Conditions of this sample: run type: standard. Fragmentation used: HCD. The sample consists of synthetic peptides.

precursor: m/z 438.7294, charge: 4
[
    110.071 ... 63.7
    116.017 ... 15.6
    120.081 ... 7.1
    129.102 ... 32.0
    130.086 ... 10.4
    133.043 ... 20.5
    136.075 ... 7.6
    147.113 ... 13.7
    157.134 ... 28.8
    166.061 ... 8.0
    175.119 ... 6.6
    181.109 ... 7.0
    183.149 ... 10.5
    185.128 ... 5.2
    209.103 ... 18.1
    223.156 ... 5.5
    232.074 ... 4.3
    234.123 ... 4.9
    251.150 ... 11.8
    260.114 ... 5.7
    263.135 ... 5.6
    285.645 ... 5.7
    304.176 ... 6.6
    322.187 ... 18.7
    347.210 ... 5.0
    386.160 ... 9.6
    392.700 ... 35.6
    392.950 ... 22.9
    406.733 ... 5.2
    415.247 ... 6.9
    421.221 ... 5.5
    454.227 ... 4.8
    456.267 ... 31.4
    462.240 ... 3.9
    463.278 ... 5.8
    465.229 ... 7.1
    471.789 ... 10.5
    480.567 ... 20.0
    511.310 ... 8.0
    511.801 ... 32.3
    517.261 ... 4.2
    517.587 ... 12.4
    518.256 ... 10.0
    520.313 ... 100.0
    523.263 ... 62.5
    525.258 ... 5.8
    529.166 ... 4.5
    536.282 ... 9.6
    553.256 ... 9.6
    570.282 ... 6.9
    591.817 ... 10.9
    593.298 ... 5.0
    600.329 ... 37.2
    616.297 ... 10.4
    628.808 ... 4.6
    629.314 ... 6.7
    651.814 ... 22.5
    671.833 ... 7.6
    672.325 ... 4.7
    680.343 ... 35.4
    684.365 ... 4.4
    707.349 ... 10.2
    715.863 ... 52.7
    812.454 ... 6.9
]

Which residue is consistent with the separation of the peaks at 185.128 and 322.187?
Peak-to-peak difference 137.059; matches histidine (H), residue mass 137.059.

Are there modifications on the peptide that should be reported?
Modified: yes (carbamidomethylation on C5, carbamidomethylation on C6 and carbamidomethylation on C9).

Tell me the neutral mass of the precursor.
Neutral mass: 1750.888 Da; formula: (m/z − 1.00728) × 4.

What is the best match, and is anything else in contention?
ALHAC(+57.02)C(+57.02)PIC(+57.02)RRPIK (prob. 0.99)

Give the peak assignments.
520.313 = y8(2+) | 110.071 = imm. H | 523.263 = y12(3+) | 715.863 = y11(2+) | 600.329 = y9(2+) | 392.700 = y12(4+) | 680.343 = y10(2+) | 511.801 = y8-17(2+) | 129.102 = y1-18 | 157.134 = a2 | 392.950 = y12(4+)+i | 133.043 = imm. C(cam) | 322.187 = b3 | 209.103 = HA internal | 147.113 = y1 | 251.150 = LH internal | 591.817 = y9-17(2+) | 471.789 = y7(2+) | 130.086 = y1-17 | 707.349 = y11-17(2+) | 553.256 = b5 | 671.833 = y10-17(2+) | 181.109 = HA-28 internal | 415.247 = y6(2+) | 812.454 = y6-17 | 304.176 = b3-18 | 463.278 = y7-17(2+) | 525.258 = a5 | 223.156 = LH-28 internal | 185.128 = b2 | 406.733 = y6-17(2+) | 347.210 = y8(3+) | 529.166 = HAC(+57.02)C(+57.02) internal | 232.074 = AC(+57.02) internal